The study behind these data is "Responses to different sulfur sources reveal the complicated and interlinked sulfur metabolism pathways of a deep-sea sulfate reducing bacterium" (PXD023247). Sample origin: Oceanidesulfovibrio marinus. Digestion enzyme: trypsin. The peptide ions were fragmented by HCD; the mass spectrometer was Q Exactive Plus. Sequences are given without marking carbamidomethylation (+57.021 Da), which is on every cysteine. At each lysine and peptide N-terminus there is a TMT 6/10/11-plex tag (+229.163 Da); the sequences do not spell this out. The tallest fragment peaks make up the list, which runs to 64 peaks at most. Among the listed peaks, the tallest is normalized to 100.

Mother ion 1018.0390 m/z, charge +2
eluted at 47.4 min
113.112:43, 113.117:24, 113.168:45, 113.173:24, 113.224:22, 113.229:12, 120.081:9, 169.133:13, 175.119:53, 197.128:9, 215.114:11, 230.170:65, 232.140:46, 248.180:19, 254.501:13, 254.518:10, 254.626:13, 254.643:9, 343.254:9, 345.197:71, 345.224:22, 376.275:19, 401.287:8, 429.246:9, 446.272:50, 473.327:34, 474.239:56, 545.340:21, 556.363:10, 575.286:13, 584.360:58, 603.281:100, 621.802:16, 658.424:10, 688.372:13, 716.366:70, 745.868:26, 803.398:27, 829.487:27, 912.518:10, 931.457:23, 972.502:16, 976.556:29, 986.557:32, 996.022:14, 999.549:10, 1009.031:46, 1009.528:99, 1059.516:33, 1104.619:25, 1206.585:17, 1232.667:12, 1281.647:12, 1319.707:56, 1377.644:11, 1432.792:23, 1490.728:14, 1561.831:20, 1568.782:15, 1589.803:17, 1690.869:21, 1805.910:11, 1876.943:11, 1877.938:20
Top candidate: DEEISQQFGNLVTLGR (confidence 0.99)
Mods: only the fixed ones; Formula: C85[13C]4H144N23[15N]O30; Matched intensity: 64%; Bonds covered: 14 of 15; Residues the ladder does not order: G9-N10
Interpreted peaks: 120.081 imm(F), 175.119 y1, 215.114 y2-NH3, 230.170 cleaved tag, 232.140 y2, 345.197 b1, 345.224 y3, 429.246 y4-NH3, 446.272 y4, 474.239 b2, 545.340 y5, 575.286 a3, 603.281 b3, 658.424 y6, 688.372 a4, 716.366 b4, 803.398 b5, 829.487 y8, 931.457 b6, 976.556 y9, 1009.031 precursor-H2O^2, 1009.528 precursor-NH3^2, 1059.516 b7, 1104.619 y10, 1206.585 b8, 1232.667 y11, 1319.707 y12, 1377.644 b10, 1432.792 y13, 1490.728 b11, 1561.831 y14, 1589.803 b12